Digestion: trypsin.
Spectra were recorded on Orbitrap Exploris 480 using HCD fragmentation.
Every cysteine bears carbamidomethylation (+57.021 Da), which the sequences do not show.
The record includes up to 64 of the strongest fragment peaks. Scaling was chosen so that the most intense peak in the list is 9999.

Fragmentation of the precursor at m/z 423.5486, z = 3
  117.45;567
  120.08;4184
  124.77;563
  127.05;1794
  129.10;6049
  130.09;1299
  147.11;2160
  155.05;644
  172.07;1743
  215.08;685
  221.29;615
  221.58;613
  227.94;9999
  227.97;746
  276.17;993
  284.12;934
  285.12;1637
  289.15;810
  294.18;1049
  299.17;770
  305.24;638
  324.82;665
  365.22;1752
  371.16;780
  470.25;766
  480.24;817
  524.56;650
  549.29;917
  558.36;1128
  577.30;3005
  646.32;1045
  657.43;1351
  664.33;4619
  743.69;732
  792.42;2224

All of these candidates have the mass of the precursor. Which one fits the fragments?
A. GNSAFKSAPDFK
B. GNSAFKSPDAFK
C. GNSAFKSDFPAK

B, which is GNSAFKSPDAFK. b and y ions matched in the spectrum: 9 for A, 11 for B and 8 for C.

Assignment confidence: very strong, 99%
Assignments: {"147.11": "y1", "294.18": "y2", "365.22": "y3", "480.24": "y4", "577.30": "y5", "289.15": "y5++", "664.33": "y6", "792.42": "y7", "470.25": "y8++", "549.29": "y10++", "172.07": "b2", "129.10": "y1-H2O", "130.09": "y1-NH3", "276.17": "y2-H2O", "646.32": "y6-H2O", "155.05": "b2-NH3", "284.12": "int. PDA", "371.16": "int. SPDA", "120.08": "immonium F"}